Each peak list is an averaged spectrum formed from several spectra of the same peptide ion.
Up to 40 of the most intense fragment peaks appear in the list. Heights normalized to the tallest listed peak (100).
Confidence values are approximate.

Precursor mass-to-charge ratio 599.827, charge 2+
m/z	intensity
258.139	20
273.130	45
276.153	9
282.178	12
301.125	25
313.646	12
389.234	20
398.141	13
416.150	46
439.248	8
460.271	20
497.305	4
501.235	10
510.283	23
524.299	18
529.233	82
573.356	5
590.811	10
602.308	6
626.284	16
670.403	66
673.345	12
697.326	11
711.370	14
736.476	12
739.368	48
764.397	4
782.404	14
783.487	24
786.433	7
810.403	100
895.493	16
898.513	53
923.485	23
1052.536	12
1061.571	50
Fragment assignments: 258.139 y2-18; 273.130 a2; 276.153 y2; 282.178 PLA internal; 301.125 b2; 313.646 b5^2; 389.234 y3; 398.141 b3-18; 416.150 b3; 439.248 DLPL internal; 460.271 y4; 501.235 a4; 524.299 PLALE internal; 529.233 b4; 573.356 y5; 590.811 p-18^2; 626.284 b5; 670.403 y6; 711.370 a6; 739.368 b6; 782.404 a7; 783.487 y7; 810.403 b7; 895.493 a8; 898.513 y8; 923.485 b8; 1052.536 b9; 1061.571 y9
Best match: HYDLPLALEK [99%]
Modified residues: none
Matched intensity: 91%
Backbone bonds with an ion: 9 of 9

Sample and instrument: The biological source of the sample is Zea mays. Fragmentation by CID.